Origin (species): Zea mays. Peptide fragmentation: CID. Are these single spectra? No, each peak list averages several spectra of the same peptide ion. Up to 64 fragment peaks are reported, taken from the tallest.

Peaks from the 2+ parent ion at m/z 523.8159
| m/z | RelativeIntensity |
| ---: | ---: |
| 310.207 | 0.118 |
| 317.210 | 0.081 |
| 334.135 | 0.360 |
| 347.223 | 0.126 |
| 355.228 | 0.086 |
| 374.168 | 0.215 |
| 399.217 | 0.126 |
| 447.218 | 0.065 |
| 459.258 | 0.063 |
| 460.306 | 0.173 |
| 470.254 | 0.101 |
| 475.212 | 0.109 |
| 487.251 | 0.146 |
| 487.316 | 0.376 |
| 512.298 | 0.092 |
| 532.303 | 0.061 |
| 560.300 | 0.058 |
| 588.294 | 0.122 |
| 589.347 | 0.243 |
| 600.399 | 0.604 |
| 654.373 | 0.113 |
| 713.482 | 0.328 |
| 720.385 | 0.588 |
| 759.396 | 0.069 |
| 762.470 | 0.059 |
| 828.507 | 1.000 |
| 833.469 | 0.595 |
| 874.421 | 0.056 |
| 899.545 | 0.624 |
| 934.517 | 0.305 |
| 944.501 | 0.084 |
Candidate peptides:
1. FADLLGLAVK (confidence 0.99)
PTMs: none
Elemental formula: C50H83N11O13
Theoretical neutral mass: 1045.6172 Da
Intensity explained: 53%
Backbone bonds with an ion: 6 of 9
Residues whose order the peaks leave open: G6-L7, A8-K10
What each peak is:
317.210  y3
334.135  b3
355.228  internal LGLA
399.217  internal DLLG
447.218  b4
487.316  y5
532.303  a5
560.300  b5
600.399  y6
713.482  y7
828.507  y8
899.545  y9